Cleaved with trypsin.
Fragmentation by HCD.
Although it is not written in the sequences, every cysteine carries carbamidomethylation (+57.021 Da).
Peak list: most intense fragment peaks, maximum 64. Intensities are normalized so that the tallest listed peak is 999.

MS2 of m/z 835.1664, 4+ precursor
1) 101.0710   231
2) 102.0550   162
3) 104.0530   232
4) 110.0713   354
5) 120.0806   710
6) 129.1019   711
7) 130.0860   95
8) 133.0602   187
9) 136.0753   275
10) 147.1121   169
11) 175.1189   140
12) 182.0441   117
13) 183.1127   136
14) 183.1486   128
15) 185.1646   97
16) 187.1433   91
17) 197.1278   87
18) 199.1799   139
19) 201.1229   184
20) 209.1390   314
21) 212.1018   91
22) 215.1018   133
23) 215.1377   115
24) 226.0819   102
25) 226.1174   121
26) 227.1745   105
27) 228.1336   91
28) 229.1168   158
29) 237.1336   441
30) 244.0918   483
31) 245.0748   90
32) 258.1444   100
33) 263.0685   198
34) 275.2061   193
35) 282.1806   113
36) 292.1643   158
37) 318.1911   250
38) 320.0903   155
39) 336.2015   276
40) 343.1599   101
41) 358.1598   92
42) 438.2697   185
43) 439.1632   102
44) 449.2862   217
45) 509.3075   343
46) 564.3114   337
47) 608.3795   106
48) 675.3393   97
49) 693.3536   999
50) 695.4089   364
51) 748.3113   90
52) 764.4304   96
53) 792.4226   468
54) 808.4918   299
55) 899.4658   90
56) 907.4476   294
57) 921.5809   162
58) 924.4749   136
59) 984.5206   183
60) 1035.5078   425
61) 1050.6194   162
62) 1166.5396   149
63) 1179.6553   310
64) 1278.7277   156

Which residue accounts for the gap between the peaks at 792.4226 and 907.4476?
The residue matching the gap of 115.0250 is aspartate (D), residue mass 115.0269.

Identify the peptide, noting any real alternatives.
1) HVVLDEVDQMLDM[Oxidation]GFADQVEEILSVAYKK [0.90]
2) HVVLDEVDQM[Oxidation]LDMGFADQVEEILSVAYKK [0.10]
The fragments leave the site open.

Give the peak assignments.
ion	m/z
imm. Q	101.0710
imm. E	102.0550
imm. M	104.0530
imm. H	110.0713
imm. F	120.0806
y1-H2O	129.1019
y1-NH3	130.0860
imm. Y	136.0753
y1	147.1121
internal-LS-H2O	183.1127
internal-IL-CO	199.1799
internal-LS	201.1229
a2	209.1390
internal-VD	215.1018
internal-IL	227.1745
internal-QV	228.1336
internal-LD	229.1168
b2	237.1336
internal-DQ	244.0918
internal-DE	245.0748
internal-SVA	258.1444
internal-DM[Oxidation]	263.0685
y2	275.2061
internal-YK	292.1643
b3-H2O	318.1911
internal-DM[Oxidation]G	320.0903
b3	336.2015
internal-VDQ	343.1599
internal-LDE	358.1598
y3	438.2697
b4	449.2862
y4	509.3075
b5	564.3114
y5	608.3795
b6-H2O	675.3393
b6	693.3536
y6	695.4089
a7	764.4304
b7	792.4226
y7	808.4918
b8	907.4476
y8	921.5809
b9	1035.5078
y9	1050.6194
b10	1166.5396
y10	1179.6553
y11	1278.7277

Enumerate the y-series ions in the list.
y1, y2, y3, y4, y5, y6, y7, y8, y9, y10 and y11.

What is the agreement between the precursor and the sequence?
From the calculated m/z, 835.1637, an error of +3.2 ppm follows.